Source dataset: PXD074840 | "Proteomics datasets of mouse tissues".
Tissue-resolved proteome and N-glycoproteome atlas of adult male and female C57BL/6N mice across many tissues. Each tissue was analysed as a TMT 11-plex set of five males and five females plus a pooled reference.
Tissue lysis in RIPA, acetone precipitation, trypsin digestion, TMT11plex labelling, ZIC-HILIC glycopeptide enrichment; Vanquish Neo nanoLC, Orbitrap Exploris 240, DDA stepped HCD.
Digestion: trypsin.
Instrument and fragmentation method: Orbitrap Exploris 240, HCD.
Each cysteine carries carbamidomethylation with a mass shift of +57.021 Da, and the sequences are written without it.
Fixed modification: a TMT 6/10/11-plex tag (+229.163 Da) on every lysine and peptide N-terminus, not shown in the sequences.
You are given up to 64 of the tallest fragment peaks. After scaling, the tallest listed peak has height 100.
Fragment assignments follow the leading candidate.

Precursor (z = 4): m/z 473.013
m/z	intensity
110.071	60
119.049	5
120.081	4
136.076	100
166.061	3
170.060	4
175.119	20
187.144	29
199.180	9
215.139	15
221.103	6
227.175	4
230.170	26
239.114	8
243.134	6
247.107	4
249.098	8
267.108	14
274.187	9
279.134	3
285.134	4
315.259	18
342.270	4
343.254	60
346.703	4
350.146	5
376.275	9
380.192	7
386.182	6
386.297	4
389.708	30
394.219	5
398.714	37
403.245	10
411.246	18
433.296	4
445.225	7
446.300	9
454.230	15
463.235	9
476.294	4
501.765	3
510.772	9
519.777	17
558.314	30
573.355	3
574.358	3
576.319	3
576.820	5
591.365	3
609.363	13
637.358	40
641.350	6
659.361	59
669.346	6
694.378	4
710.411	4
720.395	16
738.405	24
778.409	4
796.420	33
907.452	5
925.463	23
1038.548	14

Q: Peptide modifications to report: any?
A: None to report.

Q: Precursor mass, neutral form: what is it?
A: It is 1888.023 Da, since (m/z − 1.00728) × 4 gives that value.

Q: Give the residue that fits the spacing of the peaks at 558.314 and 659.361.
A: Difference 101.047, in line with threonine (T) (residue mass 101.048).

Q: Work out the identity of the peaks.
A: 175.119 [y1], 274.187 [y2], 411.246 [y3], 558.314 [y4], 659.361 [y5], 796.420 [y6], 398.714 [y6^2+], 925.463 [y7], 463.235 [y7^2+], 1038.548 [y8], 519.777 [y8^2+], 576.319 [y9^2+], 343.254 [b1], 637.358 [b3], 738.405 [b4], 394.219 [y3-NH3], 641.350 [y5-H2O], 778.409 [y6-H2O], 389.708 [y6-H2O^2+], 907.452 [y7-H2O], 454.230 [y7-H2O^2+], 510.772 [y8-H2O^2+], 720.395 [b4-H2O], 315.259 [a1], 446.300 [a2], 609.363 [a3], 710.411 [a4], 187.144 [internal TI-CO], 199.180 [internal IL-CO], 215.139 [internal TI], 221.103 [internal HT-H2O], 227.175 [internal IL], 239.114 [internal HT], 243.134 [internal LE], 249.098 [internal EH-H2O], 267.108 [internal EH], 285.134 [internal FH], 380.192 [internal LEH], 386.182 [internal HTF], 110.071 [imm H], 120.081 [imm F], 136.076 [imm Y], 230.170 [cleaved tag]

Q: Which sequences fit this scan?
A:
1) IMYTILEHTFHVR	confident, 99%

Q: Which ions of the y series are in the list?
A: y1, y2, y3, y4, y5, y6, y7, y8 and y9.

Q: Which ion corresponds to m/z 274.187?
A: The m/z 274.187 peak is y2, meaning the last 2 residues (VR), charge 1+.

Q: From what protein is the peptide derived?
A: Glycine--tRNA ligase (Gars1, Q9CZD3), residues 574 to 586.